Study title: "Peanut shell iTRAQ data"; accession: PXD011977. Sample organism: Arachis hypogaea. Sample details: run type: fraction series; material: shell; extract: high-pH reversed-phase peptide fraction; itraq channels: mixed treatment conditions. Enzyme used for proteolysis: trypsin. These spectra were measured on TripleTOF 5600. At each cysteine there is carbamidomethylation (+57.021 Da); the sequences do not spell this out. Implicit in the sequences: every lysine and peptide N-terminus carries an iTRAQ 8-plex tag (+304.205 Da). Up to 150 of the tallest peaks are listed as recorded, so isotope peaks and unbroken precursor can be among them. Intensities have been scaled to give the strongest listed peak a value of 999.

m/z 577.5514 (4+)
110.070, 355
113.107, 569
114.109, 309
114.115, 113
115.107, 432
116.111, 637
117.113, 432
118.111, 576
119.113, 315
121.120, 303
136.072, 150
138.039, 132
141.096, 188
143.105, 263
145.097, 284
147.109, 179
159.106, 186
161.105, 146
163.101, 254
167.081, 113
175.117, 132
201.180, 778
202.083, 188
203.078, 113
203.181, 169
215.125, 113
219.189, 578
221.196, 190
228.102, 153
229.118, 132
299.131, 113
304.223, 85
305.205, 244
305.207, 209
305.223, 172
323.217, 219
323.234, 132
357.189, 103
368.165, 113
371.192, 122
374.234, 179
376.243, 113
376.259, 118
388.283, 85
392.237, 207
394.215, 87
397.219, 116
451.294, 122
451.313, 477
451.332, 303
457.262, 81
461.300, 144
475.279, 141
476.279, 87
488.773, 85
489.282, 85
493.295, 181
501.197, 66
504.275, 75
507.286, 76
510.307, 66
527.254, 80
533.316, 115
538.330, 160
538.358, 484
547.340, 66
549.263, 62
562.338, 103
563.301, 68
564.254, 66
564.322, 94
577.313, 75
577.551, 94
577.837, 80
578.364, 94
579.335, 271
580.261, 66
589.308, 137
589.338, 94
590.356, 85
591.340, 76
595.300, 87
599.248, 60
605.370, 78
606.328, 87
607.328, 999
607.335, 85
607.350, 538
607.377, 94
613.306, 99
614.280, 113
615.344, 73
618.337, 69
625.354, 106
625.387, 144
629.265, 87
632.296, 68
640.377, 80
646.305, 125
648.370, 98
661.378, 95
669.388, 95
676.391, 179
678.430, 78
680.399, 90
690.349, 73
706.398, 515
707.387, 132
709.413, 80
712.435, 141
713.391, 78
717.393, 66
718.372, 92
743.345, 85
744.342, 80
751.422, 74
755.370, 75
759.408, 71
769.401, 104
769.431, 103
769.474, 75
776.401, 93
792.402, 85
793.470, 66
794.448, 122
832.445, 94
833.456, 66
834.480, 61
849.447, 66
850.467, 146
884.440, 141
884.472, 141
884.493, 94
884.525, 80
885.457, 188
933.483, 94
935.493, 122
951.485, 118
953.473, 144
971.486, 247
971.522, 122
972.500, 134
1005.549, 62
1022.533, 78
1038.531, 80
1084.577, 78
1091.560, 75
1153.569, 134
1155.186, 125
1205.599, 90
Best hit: STNVSGTASNLSN[+0.9840]GSSSK (0.98)
Mods: deamidation on N13; Theoretical neutral mass: 2306.1811 Da; Error: -2.0 ppm; Explained intensity: 38%; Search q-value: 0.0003; Residues the ladder does not order: S5-G6, S9-N10, G14-S15
Assignments: 113.107 [tag reporter] | 114.109 [tag reporter] | 114.115 [tag reporter] | 115.107 [tag reporter] | 116.111 [tag reporter] | 117.113 [tag reporter] | 118.111 [tag reporter] | 119.113 [tag reporter] | 121.120 [tag reporter] | 392.237 [b1] | 451.313 [y1] | 475.279 [b2-H2O] | 476.279 [b2-H2O M+1] | 493.295 [b2] | 538.358 [y2] | 577.551 [precursor++++] | 579.335 [a3] | 607.328 [b3] | 607.377 [y3-H2O] | 625.387 [y3] | 706.398 [b4] | 751.422 [y5-H2O] | 769.431 [y5] | 776.401 [b5-NH3] | 792.402 [y14-H2O++] | 832.445 [b6-H2O] | 850.467 [b6] | 884.472 [y6] | 933.483 [b7-H2O] | 951.485 [b7] | 953.473 [y7-H2O] | 971.486 [y7] | 1022.533 [b8] | 1084.577 [y8] | 1091.560 [b9-H2O] | 1205.599 [b10-H2O]